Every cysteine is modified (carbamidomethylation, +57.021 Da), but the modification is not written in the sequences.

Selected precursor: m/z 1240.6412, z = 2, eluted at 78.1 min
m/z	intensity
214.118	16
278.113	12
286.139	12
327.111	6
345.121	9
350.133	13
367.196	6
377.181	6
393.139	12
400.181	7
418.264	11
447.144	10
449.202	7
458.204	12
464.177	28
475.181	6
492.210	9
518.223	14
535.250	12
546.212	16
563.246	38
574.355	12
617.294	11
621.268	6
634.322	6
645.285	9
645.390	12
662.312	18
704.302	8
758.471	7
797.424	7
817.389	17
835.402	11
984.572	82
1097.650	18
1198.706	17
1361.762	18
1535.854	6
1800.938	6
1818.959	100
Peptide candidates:
1. VNYDAVPSCIYTLPEIAGVGLTK (98%)
Modifications: only the fixed ones
Molecular formula: C112H178N26O35S
Precursor error: +0.4 ppm
Explained intensity: 85%
Bonds covered: 13 of 22
Neutral mass: 2479.268 Da
Order not fixed by the main ion series: V1-N2, P7-I10, P14-E15, G18-V19, G20-K23
What each peak is:
* 418.26 = y4
* 574.36 = y6
* 645.39 = y7
* 758.47 = y8
* 984.57 = y10
* 1097.65 = y11
* 1198.71 = y12
* 1361.76 = y13
* 1818.96 = y17
* 214.12 = b2
* 377.18 = b3
* 492.21 = b4
* 563.25 = b5
* 662.31 = b6
* 1800.94 = y17-H2O
* 475.18 = b4-NH3
* 546.21 = b5-NH3
* 645.29 = b6-NH3
* 535.25 = a5
* 634.32 = a6
* 278.11 = NY internal
* 286.14 = DAV internal
* 327.11 = PSC-H2O internal
* 345.12 = PSC internal
* 350.13 = YDA internal
* 393.14 = NYD internal
* 449.20 = YDAV internal
* 458.20 = PSCI internal
* 464.18 = NYDA internal
* 621.27 = PSCIY internal

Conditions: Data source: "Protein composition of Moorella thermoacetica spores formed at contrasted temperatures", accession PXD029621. This sample is of Moorella thermoacetica ATCC 39073 origin. The sample: strain: ATCC 39073; material: spores; treatment: sporulation at 55 °C; medium: meat liver agar; extract: total spore protein extract. enzyme=trypsin. Instrument: Exactive Plus, HCD.